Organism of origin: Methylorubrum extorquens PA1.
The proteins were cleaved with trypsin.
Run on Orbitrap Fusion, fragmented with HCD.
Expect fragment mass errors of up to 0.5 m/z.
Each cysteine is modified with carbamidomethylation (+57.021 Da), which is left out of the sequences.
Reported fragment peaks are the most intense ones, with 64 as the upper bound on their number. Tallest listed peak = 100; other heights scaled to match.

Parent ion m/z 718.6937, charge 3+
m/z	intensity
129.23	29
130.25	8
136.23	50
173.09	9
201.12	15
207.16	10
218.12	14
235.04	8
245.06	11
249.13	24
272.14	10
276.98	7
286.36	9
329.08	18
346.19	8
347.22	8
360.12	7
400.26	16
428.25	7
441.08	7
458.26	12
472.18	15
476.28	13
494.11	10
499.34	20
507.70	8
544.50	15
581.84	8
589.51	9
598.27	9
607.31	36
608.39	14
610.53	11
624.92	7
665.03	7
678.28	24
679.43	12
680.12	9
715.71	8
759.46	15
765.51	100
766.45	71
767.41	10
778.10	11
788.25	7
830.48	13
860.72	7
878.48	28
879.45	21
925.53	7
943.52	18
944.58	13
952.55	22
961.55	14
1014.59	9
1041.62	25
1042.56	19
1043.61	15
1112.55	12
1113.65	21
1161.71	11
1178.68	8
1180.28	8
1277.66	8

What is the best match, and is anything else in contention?
VKDGVVTDEVAYLSAMEEAK - very high

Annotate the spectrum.
y2 218.12; y3 347.22; y4 476.28; y5 607.31; y6 678.28; y7 765.51; y8 878.48; y9 1041.62; y10 1112.55; b4 400.26; b5 499.34; b9 943.52; b11 1113.65; y1-18 129.23; y4-18 458.26; b9-18 925.53; Imm-Y 136.23; y5 13C 608.39; y6 13C 679.43; b9 13C 944.58

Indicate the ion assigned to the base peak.
The peak at m/z 765.51 is y7: the last 7 residues (SAMEEAK), charge 1+.